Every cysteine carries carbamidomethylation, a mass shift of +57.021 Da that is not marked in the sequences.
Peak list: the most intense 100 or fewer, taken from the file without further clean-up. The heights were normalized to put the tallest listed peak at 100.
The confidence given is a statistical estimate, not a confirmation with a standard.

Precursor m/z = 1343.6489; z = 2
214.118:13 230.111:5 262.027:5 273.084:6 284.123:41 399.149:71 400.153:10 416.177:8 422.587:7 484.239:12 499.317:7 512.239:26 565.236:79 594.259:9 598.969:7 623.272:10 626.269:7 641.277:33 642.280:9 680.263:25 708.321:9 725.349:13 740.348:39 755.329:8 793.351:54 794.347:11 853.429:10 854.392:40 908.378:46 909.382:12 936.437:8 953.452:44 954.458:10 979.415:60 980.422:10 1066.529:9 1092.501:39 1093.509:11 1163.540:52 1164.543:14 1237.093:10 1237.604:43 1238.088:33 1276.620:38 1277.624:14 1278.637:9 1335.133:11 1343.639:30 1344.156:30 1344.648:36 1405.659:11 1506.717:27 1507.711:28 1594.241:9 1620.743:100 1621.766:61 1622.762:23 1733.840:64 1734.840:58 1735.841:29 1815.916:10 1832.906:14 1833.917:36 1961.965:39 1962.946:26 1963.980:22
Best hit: VNPADDIEVINTELALADLDTCER
Certainty: 0.99
Also possible: n/a
Calculated monoisotopic mass: 2685.2803 Da
Matched intensity: 73%
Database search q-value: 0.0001
Order not shown by the fragments: V1-N2, P3-I7, T21-R24
Assigned peaks: 214.12 b2+ | 284.12 internal-PAD | 399.15 internal-PADD | 400.15 internal-PADD isotope | 512.24 internal-PADDI | 565.24 y4+ | 594.26 b6-H2O+ | 641.28 internal-PADDIE | 642.28 internal-PADDIE isotope | 680.26 y5+ | 708.32 b7-NH3+ | 725.35 b7+ | 793.35 y6+ | 794.35 y6+ isotope | 854.39 b8+ | 908.38 y7+ | 909.38 y7+ isotope | 936.44 b9-NH3+ | 953.45 b9+ | 954.46 b9+ isotope | 979.42 y8+ | 980.42 y8+ isotope | 1066.53 b10+ | 1092.50 y9+ | 1093.51 y9+ isotope | 1163.54 y10+ | 1164.54 y10+ isotope | 1237.09 y22++ | 1276.62 y11+ | 1277.62 y11+ isotope | 1278.64 y11+ 2nd isotope | 1335.13 precursor-NH3++ | 1343.64 precursor++ | 1405.66 y12+ | 1506.72 y13+ | 1507.71 y13+ isotope | 1620.74 y14+ | 1733.84 y15+ | 1734.84 y15+ isotope | 1735.84 y15+ 2nd isotope | 1832.91 y16+ | 1961.97 y17+

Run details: Experimental condition: method: data-dependent acquisition. Cleavage enzyme: trypsin. The experiment used HCD for fragmentation.